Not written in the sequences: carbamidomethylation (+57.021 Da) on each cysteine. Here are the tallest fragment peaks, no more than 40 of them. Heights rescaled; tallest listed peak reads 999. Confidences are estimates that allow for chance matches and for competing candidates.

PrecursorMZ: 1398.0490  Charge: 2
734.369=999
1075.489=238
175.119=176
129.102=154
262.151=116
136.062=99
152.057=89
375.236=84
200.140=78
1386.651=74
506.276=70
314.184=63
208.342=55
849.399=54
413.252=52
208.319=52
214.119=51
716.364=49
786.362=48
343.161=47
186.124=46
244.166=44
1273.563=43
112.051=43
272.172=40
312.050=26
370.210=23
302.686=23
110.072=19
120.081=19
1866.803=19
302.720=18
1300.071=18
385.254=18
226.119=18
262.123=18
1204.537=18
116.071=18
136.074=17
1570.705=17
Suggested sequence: AKNVEEDNES[Phospho]DLS[Phospho]EPEDPMMLSR (99%)
Calculated mass: 2794.0752 Da
Precursor mass error: +3.0 ppm
Matched intensity: 74%
Cleavages seen: 12 of 22
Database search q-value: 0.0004
Protein match: Zuotin (NCU03009, Q1K934)
Organism: Neurospora crassa
Observed mass: 2794.083 Da
Residues whose order the peaks leave open: A1-K2, E5-D7, N8-S13, P15-E16, P18-M19
Fragment ions: 175.12 = y1, 262.15 = y2, 375.24 = y3, 506.28 = y4, 734.37 = y6, 849.40 = y7, 1075.49 = y9, 1204.54 = y10, 200.14 = b2, 314.18 = b3, 413.25 = b4, 786.36 = b7, 716.36 = y6-H2O, 1273.56 = y11-H3PO4, 1386.65 = y12-H3PO4, 385.25 = a4, 186.12 = internal NV-CO, 214.12 = internal NV, 343.16 = internal NVE

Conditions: The biological material was derived from Neurospora crassa. Experimental condition: strain: FGSC 2489; genotype: wild type; medium: Vogel's salts, pre-grown on 2% sucrose; treatment: D-glucose; dose: 2 mM; time: 2 minute; extract: IMAC phosphopeptide enrichment. Enzyme: trypsin. Note that the instrument was Q Exactive.